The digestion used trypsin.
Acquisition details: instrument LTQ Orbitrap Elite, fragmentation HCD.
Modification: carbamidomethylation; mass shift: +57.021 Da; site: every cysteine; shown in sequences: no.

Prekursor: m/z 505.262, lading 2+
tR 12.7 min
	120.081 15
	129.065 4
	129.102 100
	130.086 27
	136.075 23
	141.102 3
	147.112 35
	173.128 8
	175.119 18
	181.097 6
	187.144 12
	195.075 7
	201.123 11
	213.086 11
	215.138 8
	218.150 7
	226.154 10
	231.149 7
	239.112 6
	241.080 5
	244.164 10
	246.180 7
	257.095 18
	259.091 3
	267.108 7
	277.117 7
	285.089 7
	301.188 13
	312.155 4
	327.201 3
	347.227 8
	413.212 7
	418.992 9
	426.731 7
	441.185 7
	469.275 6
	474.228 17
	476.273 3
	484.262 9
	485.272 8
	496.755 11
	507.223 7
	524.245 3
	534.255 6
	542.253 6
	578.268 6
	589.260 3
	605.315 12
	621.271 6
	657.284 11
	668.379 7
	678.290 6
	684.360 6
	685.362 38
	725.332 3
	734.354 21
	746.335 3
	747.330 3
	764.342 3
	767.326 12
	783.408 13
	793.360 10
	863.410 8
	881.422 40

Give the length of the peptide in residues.
Its length is 8 residues.

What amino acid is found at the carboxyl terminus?
K = lysine.

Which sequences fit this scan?
KFEEETVK, firm, 99%

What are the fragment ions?
y1-H2O 129.102 | y7 881.422 | y1 147.112 | y1-NH3 130.086 | y6 734.354 | F immonium 120.081 | y5 605.315 | prec-NH3(2+) 496.755 | b7 863.410 | y3 347.227 | y2 246.180 | b4 534.255 | y4 476.273 | b6 764.342 | b6-H2O 746.335

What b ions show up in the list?
b4, b6 and b7.